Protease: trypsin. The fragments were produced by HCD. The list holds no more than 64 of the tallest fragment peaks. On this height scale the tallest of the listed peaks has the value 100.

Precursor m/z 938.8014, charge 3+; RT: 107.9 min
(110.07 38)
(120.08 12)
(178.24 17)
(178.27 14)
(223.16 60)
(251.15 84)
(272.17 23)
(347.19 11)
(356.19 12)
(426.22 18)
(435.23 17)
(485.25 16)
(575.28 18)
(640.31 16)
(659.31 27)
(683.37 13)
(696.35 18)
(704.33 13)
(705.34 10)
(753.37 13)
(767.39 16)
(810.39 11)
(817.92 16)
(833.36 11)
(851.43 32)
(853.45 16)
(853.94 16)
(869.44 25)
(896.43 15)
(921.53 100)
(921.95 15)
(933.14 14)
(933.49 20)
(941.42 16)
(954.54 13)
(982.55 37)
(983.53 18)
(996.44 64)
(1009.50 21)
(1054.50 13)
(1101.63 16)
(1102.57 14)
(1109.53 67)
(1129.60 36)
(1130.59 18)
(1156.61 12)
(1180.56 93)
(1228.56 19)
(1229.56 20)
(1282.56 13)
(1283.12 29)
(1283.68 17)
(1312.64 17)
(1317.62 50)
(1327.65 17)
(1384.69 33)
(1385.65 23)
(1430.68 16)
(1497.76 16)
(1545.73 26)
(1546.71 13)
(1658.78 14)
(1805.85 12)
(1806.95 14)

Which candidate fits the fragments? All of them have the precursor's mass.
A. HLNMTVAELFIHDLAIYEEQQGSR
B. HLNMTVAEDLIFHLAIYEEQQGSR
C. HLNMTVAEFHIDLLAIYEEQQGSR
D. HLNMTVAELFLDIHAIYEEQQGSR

(D)
Counting the matched b and y ions gives 14 for A, 13 for B, 11 for C and 19 for D.

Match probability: 0.99
Peaks accounted for:
  110.07 imm H
  120.08 imm F
  223.16 a2+
  251.15 b2+
  347.19 b3-H2O+
  485.25 int HAIY
  575.28 y5+
  659.31 y11++
  696.35 b6+
  704.33 y6+
  767.39 b7+
  817.92 b14++
  853.45 b15++
  896.43 b8+
  933.14 precursor-NH3+++
  996.44 y8+
  1009.50 b9+
  1109.53 y9+
  1180.56 y10+
  1317.62 y11+
  1384.69 b12+
  1430.68 y12+
  1497.76 b13+
  1545.73 y13+
  1805.85 y15+